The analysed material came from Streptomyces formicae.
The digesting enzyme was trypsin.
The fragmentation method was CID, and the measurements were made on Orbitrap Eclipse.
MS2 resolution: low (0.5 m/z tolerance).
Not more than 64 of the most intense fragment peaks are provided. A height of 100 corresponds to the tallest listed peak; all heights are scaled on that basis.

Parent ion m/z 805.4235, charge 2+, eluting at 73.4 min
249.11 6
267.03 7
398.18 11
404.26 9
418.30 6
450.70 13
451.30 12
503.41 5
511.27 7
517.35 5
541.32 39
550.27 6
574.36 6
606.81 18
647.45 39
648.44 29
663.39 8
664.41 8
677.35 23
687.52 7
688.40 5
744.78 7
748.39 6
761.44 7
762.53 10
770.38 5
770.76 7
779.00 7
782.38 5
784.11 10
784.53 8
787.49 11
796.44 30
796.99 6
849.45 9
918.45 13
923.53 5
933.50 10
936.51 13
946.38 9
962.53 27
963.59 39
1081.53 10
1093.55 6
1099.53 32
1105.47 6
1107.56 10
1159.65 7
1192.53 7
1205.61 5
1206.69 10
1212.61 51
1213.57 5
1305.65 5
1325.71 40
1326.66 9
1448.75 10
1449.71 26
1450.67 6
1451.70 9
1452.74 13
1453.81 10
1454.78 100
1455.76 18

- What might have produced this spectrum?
  #1 (+304.21)-TVGDATSYILEH	0.98

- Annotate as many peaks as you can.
  398.18 = y3; 511.27 = y4; 761.44 = y6; 933.50 = y8; 1105.47 = y10; 677.35 = b4; 748.39 = b5; 849.45 = b6; 936.51 = b7; 1099.53 = b8; 1212.61 = b9; 1325.71 = b10; 1454.78 = b11; 267.03 = y2-H2O; 918.45 = b7-H2O; 1081.53 = b8-H2O; 796.44 = parent-H2O(2+); 1213.57 = b9 iso1; 1326.66 = b10 iso1; 1455.76 = b11 iso1

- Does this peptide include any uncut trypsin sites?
  Missed sites: 0.

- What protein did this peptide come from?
  Acyl carrier protein (acpP, A0A291Q7K8), residues 69 to 80.

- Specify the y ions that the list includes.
  y3, y4, y6, y8 and y10.

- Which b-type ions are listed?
  b4, b5, b6, b7, b8, b9, b10 and b11.